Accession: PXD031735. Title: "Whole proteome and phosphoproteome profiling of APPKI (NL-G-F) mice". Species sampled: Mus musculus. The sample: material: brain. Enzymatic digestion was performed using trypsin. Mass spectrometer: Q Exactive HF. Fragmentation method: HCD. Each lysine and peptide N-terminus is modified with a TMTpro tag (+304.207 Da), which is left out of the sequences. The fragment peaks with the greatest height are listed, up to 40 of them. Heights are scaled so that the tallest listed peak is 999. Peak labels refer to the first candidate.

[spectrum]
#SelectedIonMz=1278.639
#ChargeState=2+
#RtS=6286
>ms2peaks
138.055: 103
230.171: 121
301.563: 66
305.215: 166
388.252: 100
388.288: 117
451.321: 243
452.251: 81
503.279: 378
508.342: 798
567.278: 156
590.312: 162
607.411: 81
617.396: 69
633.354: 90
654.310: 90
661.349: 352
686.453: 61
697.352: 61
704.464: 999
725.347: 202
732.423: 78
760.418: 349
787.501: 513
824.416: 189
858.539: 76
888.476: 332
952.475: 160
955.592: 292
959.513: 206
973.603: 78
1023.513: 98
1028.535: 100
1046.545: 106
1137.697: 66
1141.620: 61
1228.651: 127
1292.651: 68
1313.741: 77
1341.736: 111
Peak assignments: 451.321 -> y1, 508.342 -> y2, 607.411 -> y3, 704.464 -> y4, 452.251 -> b1, 567.278 -> b2, 654.310 -> b3, 725.347 -> b4, 824.416 -> b5, 952.475 -> b6, 1023.513 -> b7, 686.453 -> y4-18, 787.501 -> y5-98, 858.539 -> y6-98, 955.592 -> y7-98, 503.279 -> b2-64, 590.312 -> b3-64, 661.349 -> b4-64, 760.418 -> b5-64, 888.476 -> b6-64, 959.513 -> b7-64, 1292.651 -> b10-98, 697.352 -> a4, 305.215 -> intact tag
Ranking:
  M[Oxidation]DSAVQAS[Phospho]LSLPAT[Phospho]PVGK | 0.60
  M[Oxidation]DSAVQASLS[Phospho]LPAT[Phospho]PVGK | 0.40
Protein: Nuclear distribution protein nudE-like 1 (Ndel1, Q9ERR1)
Residues: 206-223
Protein's organism: Mus musculus
Observed mass: 2555.263 Da